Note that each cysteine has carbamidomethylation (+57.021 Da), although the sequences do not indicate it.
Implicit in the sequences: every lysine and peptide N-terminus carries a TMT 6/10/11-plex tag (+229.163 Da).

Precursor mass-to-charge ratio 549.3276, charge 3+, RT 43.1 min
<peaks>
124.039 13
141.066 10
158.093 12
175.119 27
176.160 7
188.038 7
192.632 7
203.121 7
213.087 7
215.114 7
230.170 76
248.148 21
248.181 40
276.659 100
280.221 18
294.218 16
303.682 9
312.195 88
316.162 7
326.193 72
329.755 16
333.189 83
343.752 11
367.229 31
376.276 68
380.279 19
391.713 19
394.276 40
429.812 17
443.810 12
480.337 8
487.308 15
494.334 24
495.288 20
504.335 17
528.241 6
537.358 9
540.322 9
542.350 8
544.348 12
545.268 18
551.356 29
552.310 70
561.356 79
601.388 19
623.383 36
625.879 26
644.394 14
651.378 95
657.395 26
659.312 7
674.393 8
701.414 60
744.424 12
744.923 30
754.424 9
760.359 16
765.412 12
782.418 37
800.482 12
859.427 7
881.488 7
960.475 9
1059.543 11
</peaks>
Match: KVTVTNPDTGR (0.99)
Modified residues: only the fixed ones
Elemental formula: C65[13C]8H126N18[15N]2O22
Precursor error: +2.7 ppm
Share of listed intensity explained: 27%
Protein match: Contactin-1 (Cntn1, P12960)
Taxon: Mus musculus
Order taken from the database: P7-D8, T9-G10
Fragment matches:
mz,ion
158.093,y1-NH3
175.119,y1
215.114,y2-NH3
230.170,tag ion
294.218,b1++
316.162,y3-NH3
333.189,y3
343.752,b2++
394.276,b3++
443.810,b4++
494.334,b5++
528.241,y5-NH3
542.350,b6-H2O++
545.268,y5
551.356,b6++
657.395,b8++
659.312,y6
760.359,y7
859.427,y8
960.475,y9
1059.543,y10

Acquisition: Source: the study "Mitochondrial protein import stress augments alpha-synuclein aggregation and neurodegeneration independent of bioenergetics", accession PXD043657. Biological source: Mus musculus. Sample details: material: spinal cord, Triton X-100 insoluble fraction; extract: 0.5% Triton X-100 insoluble fraction. The proteins had been digested by trypsin. These spectra were measured on Orbitrap Fusion Lumos.